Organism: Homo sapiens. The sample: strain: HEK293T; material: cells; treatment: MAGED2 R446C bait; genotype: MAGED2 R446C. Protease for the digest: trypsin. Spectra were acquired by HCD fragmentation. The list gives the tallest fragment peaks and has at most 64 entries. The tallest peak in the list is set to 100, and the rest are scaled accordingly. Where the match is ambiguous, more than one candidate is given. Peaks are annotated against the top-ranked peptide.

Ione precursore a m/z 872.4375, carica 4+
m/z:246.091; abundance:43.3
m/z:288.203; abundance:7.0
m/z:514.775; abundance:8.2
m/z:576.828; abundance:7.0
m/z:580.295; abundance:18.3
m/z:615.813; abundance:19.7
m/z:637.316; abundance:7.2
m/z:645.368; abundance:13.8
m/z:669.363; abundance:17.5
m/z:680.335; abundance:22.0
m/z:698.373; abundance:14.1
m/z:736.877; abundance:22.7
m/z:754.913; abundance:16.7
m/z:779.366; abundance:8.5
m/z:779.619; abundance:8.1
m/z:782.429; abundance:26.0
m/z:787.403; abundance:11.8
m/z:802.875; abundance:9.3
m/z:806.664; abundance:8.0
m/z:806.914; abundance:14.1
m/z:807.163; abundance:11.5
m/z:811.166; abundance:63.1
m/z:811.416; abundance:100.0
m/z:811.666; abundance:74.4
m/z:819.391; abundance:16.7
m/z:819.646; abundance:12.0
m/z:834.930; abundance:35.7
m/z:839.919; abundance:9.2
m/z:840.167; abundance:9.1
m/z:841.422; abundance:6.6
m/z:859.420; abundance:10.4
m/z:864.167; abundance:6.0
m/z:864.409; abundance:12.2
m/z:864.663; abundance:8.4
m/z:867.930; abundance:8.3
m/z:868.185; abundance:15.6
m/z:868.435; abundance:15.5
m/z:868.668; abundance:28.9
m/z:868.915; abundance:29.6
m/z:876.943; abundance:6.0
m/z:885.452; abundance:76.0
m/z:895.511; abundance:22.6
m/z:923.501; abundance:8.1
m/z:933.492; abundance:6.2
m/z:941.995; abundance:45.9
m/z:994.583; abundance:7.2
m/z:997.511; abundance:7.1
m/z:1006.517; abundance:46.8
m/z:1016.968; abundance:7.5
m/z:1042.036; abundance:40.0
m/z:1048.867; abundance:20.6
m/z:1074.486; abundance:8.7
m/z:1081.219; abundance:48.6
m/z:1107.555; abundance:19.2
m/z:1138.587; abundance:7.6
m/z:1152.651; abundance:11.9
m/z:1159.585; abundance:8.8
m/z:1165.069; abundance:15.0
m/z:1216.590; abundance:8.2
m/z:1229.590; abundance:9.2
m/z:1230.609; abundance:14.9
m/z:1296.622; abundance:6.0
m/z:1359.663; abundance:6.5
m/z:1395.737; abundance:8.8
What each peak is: [(811.416, "y28^4 M+1"), (885.452, "y15^2"), (811.666, "y28^4 M+2"), (811.166, "y28^4"), (1081.219, "y28^3"), (1006.517, "y17^2"), (941.995, "y16^2"), (246.091, "b2"), (1042.036, "y18^2"), (834.930, "y14^2"), (782.429, "y6"), (895.511, "y7"), (1048.867, "y27^3"), (1107.555, "y19^2"), (754.913, "y13^2"), (868.185, "precursor-17^4"), (868.435, "precursor-17^4 M+1"), (1165.069, "y20^2"), (698.373, "y12^2"), (645.368, "y5"), (1152.651, "y10"), (859.420, "b15^2"), (802.875, "b14^2"), (1229.590, "y21^2"), (1395.737, "y12"), (867.930, "precursor-18^4"), (637.316, "b11^2"), (994.583, "y8"), (997.511, "y17-18^2"), (576.828, "y10^2"), (876.943, "y15-17^2"), (1296.622, "b23^2")]
Likeliest peptide: MNPPKFSKVEDMAELTC[Carbamidomethyl]LNEASVLHNLKDR (confident, 99%)
Mods: carbamidomethylation on C17
Molecular formula: C149H244N42O48S3
Theoretical neutral mass: 3485.7105 Da
Share of listed intensity explained: 68%
Bonds covered: 17 of 29
Observed mass: 3485.721 Da